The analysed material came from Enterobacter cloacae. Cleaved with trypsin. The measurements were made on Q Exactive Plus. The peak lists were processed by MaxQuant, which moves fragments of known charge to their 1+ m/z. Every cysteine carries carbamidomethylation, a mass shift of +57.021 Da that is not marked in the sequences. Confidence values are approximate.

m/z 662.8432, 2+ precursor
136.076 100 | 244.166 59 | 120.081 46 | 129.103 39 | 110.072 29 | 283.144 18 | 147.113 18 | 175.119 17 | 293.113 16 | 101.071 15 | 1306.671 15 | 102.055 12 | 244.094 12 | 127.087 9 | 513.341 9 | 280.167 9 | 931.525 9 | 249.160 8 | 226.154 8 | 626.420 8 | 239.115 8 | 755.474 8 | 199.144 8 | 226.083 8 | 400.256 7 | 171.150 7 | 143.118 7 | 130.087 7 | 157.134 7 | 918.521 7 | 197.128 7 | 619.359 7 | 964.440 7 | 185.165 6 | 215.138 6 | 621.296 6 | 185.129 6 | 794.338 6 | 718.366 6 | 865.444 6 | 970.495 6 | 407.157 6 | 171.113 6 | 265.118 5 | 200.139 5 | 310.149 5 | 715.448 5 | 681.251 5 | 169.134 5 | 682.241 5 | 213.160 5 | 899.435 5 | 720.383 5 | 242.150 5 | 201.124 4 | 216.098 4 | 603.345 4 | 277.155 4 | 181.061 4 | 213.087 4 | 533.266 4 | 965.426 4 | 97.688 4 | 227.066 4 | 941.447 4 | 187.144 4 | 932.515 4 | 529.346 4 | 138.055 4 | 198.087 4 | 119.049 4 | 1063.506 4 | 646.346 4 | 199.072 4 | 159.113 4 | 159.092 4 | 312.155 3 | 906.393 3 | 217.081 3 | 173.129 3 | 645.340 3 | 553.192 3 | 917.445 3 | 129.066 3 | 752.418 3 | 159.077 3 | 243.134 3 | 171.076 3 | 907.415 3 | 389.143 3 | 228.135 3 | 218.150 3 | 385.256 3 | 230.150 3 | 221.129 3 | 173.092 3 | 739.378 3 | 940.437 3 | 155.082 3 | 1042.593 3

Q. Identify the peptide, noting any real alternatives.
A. QDYYEILGVPK (prob. 0.99)

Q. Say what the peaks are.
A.
immonium Y	136.076
y2	244.166
y1-H2O	129.103
y1	147.113
a1	101.071
immonium E	102.055
b2	244.094
y5	513.341
y2-H2O	226.154
y6	626.420
y7	755.474
b2-H2O	226.083
y4	400.256
y1-NH3	130.087
y8	918.521
b8-H2O	964.440
b6-H2O	794.338
b3	407.157
b5-H2O	681.251
b5-NH3	682.241
a2	216.098
b8-NH3	965.426
b2-NH3	227.066
b9-H2O	1063.506
b4-NH3	553.192
b7-H2O	907.415
b3-H2O	389.143

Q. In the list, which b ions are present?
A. b2 and b3.

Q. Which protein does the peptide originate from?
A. Chaperone protein DnaJ (dnaJ, A0A7H8U950), residues 4 to 14.

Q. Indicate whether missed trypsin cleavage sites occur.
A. Missed sites: 0.

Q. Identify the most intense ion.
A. mz=136.076; ion=immonium Y; description=the immonium ion of tyrosine